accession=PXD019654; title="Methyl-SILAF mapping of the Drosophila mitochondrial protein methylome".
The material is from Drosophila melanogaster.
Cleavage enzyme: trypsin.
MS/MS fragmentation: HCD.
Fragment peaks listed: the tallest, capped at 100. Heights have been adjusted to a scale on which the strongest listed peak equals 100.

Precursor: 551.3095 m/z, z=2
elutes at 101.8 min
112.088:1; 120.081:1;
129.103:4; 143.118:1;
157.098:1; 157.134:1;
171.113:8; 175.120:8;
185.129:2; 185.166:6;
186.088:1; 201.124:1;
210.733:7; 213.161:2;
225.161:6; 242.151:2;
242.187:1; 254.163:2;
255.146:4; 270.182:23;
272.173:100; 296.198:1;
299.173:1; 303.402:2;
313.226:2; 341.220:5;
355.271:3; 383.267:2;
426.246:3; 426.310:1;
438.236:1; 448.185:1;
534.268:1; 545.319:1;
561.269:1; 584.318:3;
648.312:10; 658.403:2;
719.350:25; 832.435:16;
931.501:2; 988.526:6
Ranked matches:
- LGVIANFDPR, confident
PTMs: none
Precursor mass error: +6.0 ppm
Bond coverage: 8 of 9
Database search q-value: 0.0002
From protein: Rhythmically expressed gene 2 protein (Reg-2, Q94915)
Precursor neutral mass: 1100.604 Da
Residues whose order the peaks leave open: F7-D8
Peak assignments:
| m/z | ion |
|---|---|
| 112.09 | imm R-17 |
| 120.08 | imm F |
| 129.10 | int(GV-28) |
| 143.12 | a(2) |
| 157.10 | int(GV) |
| 157.13 | int(IA-28) |
| 171.11 | b(2) |
| 175.12 | y(1) |
| 185.13 | int(IA) |
| 185.17 | int(VI-28) |
| 186.09 | int(AN) |
| 213.16 | int(VI) |
| 242.19 | a(3) |
| 254.16 | y(2)-18 |
| 255.15 | y(2)-17 |
| 270.18 | b(3) |
| 272.17 | y(2) |
| 299.17 | int(IAN) |
| 341.22 | int(GVIA) |
| 355.27 | a(4) |
| 383.27 | b(4) |
| 448.19 | int(ANFD) |
| 534.27 | y(4) |
| 648.31 | y(5) |
| 719.35 | y(6) |
| 832.44 | y(7) |
| 931.50 | y(8) |
| 988.53 | y(9) |